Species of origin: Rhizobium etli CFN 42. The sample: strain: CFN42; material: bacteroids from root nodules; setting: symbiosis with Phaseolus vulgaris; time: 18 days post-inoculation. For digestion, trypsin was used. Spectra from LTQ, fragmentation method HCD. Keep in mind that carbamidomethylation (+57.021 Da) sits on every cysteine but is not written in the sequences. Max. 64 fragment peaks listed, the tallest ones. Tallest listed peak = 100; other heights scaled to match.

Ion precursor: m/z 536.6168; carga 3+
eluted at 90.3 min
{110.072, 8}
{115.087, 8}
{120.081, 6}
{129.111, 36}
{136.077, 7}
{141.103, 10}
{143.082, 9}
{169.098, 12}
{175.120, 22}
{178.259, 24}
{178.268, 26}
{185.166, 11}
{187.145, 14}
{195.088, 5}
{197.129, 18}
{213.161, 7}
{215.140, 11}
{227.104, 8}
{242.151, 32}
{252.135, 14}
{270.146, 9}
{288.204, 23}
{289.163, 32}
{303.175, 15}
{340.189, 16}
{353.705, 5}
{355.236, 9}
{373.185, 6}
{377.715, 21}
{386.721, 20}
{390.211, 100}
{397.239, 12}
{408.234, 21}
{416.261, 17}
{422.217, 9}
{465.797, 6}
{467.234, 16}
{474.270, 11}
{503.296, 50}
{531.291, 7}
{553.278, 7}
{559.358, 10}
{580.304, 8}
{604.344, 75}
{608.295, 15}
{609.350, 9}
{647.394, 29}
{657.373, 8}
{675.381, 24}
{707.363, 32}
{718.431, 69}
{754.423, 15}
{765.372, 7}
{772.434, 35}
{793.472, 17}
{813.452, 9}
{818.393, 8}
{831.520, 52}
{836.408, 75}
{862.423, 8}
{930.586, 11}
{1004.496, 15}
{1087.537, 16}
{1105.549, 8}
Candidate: AGVGHWVEPATITGGR
Assignment confidence: 99%
Modifications: none
Formula: C71H110N22O21
Precursor error: +4.3 ppm
Backbone bonds with an ion: 10 of 15
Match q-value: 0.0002
Taxon: Rhizobium etli
Neutral mass: 1606.829 Da
Matched peaks:
390.211	y4
836.408	b8
604.344	y6
503.296	y5
772.434	y8
707.363	b7
289.163	y3
675.381	y7
175.120	y1
377.715	y8-H2O++
386.721	y8++
197.129	int. TI-H2O
1087.537	b11-H2O
467.234	b9++
608.295	b6
754.423	y8-H2O
1004.496	b10
187.145	int. TI-CO
252.135	int. PAT-H2O
169.098	int. PA
215.140	int. TI
141.103	int. PA-CO
270.146	int. PAT
422.217	b5
1105.549	b11
227.104	int. EP
580.304	a6
818.393	b8-H2O
657.373	y7-H2O
110.072	imm. H
553.278	b11++
373.185	y4-NH3
195.088	int. GH